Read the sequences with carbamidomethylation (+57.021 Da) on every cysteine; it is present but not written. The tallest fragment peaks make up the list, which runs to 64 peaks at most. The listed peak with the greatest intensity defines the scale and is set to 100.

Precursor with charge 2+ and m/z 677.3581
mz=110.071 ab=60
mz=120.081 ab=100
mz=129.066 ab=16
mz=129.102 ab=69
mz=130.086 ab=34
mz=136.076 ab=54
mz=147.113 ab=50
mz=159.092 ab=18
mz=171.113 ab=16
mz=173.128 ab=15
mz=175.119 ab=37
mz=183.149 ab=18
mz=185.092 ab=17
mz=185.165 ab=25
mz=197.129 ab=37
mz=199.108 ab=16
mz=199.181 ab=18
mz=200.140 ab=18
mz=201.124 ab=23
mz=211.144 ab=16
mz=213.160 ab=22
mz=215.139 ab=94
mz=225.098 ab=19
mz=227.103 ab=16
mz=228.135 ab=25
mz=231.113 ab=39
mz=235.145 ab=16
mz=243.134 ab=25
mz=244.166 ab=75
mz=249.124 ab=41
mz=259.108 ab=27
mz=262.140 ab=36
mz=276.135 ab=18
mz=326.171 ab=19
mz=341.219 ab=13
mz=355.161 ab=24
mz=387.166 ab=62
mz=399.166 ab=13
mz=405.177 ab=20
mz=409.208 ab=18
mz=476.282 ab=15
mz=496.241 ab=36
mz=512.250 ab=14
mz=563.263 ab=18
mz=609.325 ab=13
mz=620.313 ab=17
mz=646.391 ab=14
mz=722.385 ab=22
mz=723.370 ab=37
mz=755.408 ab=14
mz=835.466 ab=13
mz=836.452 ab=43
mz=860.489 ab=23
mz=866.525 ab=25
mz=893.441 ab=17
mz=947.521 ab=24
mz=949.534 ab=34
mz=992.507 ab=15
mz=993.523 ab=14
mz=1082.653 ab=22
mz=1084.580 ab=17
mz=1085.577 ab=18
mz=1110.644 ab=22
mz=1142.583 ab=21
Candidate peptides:
1) EFQLINISFDK, 0.99
PTMs: none | Formula: C63H96N14O19 | Matched intensity: 35% | Cleavages seen: 8 of 10 | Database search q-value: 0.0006 | Taxon: Dehalobacter restrictus | Order not fixed by the main ion series: E1-Q3
Annotated peaks:
mz=110.071 ab=60 ion=?
mz=120.081 ab=100 ion=imm F
mz=129.066 ab=16 ion=?
mz=129.102 ab=69 ion=y1-18
mz=130.086 ab=34 ion=y1-17
mz=136.076 ab=54 ion=?
mz=147.113 ab=50 ion=y1
mz=159.092 ab=18 ion=?
mz=171.113 ab=16 ion=?
mz=173.128 ab=15 ion=?
mz=175.119 ab=37 ion=?
mz=183.149 ab=18 ion=?
mz=185.092 ab=17 ion=?
mz=185.165 ab=25 ion=?
mz=197.129 ab=37 ion=?
mz=199.108 ab=16 ion=?
mz=199.181 ab=18 ion=?
mz=200.140 ab=18 ion=?
mz=201.124 ab=23 ion=?
mz=211.144 ab=16 ion=?
mz=213.160 ab=22 ion=?
mz=215.139 ab=94 ion=?
mz=225.098 ab=19 ion=?
mz=227.103 ab=16 ion=?
mz=228.135 ab=25 ion=?
mz=231.113 ab=39 ion=?
mz=235.145 ab=16 ion=?
mz=243.134 ab=25 ion=?
mz=244.166 ab=75 ion=?
mz=249.124 ab=41 ion=a2
mz=259.108 ab=27 ion=b2-18
mz=262.140 ab=36 ion=y2
mz=276.135 ab=18 ion=?
mz=326.171 ab=19 ion=?
mz=341.219 ab=13 ion=int(LIN)
mz=355.161 ab=24 ion=?
mz=387.166 ab=62 ion=b3-18
mz=399.166 ab=13 ion=?
mz=405.177 ab=20 ion=b3
mz=409.208 ab=18 ion=y3
mz=476.282 ab=15 ion=?
mz=496.241 ab=36 ion=y4
mz=512.250 ab=14 ion=?
mz=563.263 ab=18 ion=?
mz=609.325 ab=13 ion=y5
mz=620.313 ab=17 ion=?
mz=646.391 ab=14 ion=?
mz=722.385 ab=22 ion=?
mz=723.370 ab=37 ion=y6
mz=755.408 ab=14 ion=?
mz=835.466 ab=13 ion=?
mz=836.452 ab=43 ion=y7
mz=860.489 ab=23 ion=?
mz=866.525 ab=25 ion=?
mz=893.441 ab=17 ion=?
mz=947.521 ab=24 ion=?
mz=949.534 ab=34 ion=y8
mz=992.507 ab=15 ion=?
mz=993.523 ab=14 ion=?
mz=1082.653 ab=22 ion=?
mz=1084.580 ab=17 ion=?
mz=1085.577 ab=18 ion=?
mz=1110.644 ab=22 ion=?
mz=1142.583 ab=21 ion=?

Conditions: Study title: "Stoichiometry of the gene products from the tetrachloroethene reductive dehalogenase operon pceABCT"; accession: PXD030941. Source organism: Dehalobacter restrictus. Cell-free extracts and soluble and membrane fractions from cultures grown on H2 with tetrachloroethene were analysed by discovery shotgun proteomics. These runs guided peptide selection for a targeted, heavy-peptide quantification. The proteins had been digested by trypsin. Spectra from Orbitrap Exploris 480, fragmentation method HCD.